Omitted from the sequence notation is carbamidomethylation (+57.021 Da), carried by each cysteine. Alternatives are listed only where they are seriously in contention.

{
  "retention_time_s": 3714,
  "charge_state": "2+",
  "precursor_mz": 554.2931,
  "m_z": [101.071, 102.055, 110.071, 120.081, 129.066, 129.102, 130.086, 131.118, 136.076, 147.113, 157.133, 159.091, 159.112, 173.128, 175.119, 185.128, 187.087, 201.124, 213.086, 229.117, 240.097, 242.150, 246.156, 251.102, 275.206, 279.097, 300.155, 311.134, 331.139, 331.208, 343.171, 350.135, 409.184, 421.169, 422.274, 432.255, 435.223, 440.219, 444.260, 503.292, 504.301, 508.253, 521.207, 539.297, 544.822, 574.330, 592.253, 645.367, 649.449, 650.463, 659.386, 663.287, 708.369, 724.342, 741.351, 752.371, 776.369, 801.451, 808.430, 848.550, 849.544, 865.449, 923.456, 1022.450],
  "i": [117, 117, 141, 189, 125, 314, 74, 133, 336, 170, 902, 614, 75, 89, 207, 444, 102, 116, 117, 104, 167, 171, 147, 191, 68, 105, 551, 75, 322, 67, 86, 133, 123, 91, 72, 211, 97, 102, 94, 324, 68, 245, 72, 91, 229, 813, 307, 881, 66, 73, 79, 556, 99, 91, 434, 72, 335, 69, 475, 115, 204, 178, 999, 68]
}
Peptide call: ALDYAAATGVR
Certainty: 99%
Matched intensity: 49%; Backbone bonds with an ion: 8 of 10; Stretches of unproven order: A1-L2, G9-V10
Assigned peaks:
136.076  imm(Y)
157.133  a2
175.119  y1
185.128  b2
201.124  LD-CO internal
229.117  LD internal
251.102  DY-CO internal
279.097  DY internal
300.155  b3
331.208  y3
350.135  DYA internal
421.169  DYAA internal
432.255  y4
503.292  y5
574.330  y6
645.367  y7
808.430  y8
923.456  y9
Likely interfering peptide: RGEPVSDPDSIVSM(ox)R (3+), giving b3 343.171, y3 409.184, y4 508.253, y6 708.369, b7 741.351

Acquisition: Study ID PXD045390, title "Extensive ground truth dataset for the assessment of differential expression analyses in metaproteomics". Protease used: trypsin. Fragmentation was carried out by HCD, with Orbitrap Exploris 480 as the instrument.